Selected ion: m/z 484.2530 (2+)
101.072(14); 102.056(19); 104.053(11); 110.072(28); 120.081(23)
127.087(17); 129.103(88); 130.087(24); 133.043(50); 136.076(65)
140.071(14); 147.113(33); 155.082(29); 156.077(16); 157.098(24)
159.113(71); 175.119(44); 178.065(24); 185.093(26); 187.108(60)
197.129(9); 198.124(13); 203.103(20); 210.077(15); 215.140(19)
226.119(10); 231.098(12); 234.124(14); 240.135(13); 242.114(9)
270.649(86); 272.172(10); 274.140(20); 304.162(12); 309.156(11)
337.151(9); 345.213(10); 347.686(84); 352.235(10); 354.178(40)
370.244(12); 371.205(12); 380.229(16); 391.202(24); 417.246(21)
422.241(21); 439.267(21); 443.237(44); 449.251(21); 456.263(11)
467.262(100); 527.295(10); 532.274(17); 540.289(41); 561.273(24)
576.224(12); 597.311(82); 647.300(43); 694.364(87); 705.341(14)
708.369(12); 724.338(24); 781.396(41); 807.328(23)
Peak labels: y1+ +R (175.119), y4+ +PGN (443.237), y5+ +P (540.289), y5++ (270.649), y6+ +G (597.311), y7+ +P (694.364), y7++ (347.686), y8+ +S (781.396), y8++ (391.202), b2+ +SV (187.108), b3+ +S (274.140), a2+ (159.113), int. SPG (242.114), int. GPPG (309.156)
First choice: SVSPGPPGNR
Confidence: confident
Modifications: none; Theoretical neutral mass: 966.4883 Da; Precursor error: +3.3 ppm; Matched intensity: 38%; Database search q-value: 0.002; Source protein: non-specific serine/threonine protein kinase (LOC116293636, A0A6P8HKP4); Order not shown by the fragments: S1-V2, P7-N9

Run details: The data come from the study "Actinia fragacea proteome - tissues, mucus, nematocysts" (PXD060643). The sample was obtained from Actinia fragacea. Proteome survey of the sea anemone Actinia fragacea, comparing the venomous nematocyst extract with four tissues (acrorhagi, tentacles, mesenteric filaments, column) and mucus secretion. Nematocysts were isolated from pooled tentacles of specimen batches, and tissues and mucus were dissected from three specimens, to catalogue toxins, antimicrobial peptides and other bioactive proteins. Sample details: extract: SDT buffer protein extract, trypsin digest. Digestion of the proteins employed trypsin. Recorded with HCD fragmentation (instrument: Q Exactive HF).